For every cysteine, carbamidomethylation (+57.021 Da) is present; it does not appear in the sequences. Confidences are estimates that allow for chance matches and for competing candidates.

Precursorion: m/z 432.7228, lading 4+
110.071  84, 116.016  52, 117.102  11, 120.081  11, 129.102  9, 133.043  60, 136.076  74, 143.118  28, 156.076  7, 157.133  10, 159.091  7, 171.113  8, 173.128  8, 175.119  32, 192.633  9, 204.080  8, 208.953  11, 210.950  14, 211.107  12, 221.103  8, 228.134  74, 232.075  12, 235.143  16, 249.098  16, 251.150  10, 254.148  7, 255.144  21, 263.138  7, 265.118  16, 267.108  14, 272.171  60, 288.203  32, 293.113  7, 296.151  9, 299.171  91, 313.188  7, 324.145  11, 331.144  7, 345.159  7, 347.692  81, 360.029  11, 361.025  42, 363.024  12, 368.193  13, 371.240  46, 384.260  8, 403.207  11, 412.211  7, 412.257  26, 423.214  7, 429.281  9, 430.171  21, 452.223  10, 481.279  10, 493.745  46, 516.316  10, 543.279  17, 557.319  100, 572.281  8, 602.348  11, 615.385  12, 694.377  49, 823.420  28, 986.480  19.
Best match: VQALCAVYEHWVPR, 0.99
Modifications: only the fixed ones; Molecular formula: C79H118N22O20S; Calculated mass: 1726.8613 Da; Share of listed intensity explained: 78%; Bond coverage: 12 of 13; Protein match: UDP-glucose 6-dehydrogenase (UGDH, O60701); Position in protein: 192-205; Species: Homo sapiens; Measured neutral mass: 1726.862 Da; Order not shown by the fragments: V1-Q2
Fragment annotation: y1 +R 175.12 | y2 +P 272.17 | y3 +V 371.24 | y4 +W 557.32 | y5 +H 694.38 | y5(2+) 347.69 | y6 +E 823.42 | y6(2+) 412.21 | y7 +Y 986.48 | y7(2+) 493.75 | y8(2+) +V 543.28 | b2 +VQ 228.13 | b3 +A 299.17 | b4 +L 412.26 | b5 +C 572.28 | y2-NH3 255.14 | y6-H2O(2+) 403.21 | b2-NH3 211.11 | a4 384.26 | internal-AV-CO 143.12 | internal-AV 171.11 | internal-CA-CO 204.08 | internal-CA 232.08 | internal-VY-CO 235.14 | internal-EH-H2O 249.10 | internal-VY 263.14 | internal-YE-CO 265.12 | internal-EH 267.11 | internal-YE 293.11 | internal-HW-CO 296.15 | internal-QAL 313.19 | internal-HW 324.15 | internal-CAV 331.14 | internal-ALC 345.16 | internal-HWV 423.21 | internal-YEH 430.17 | immonium H 110.07 | immonium C(cam) 133.04 | immonium Y 136.08 | immonium W 159.09

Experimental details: Derived from Homo sapiens. Sample conditions: run type: fraction series; strain: HCCLM3; material: cells; health: hepatocellular carcinoma; method: Q Exactive, data-dependent LC-MS/MS. MS/MS fragmentation: HCD.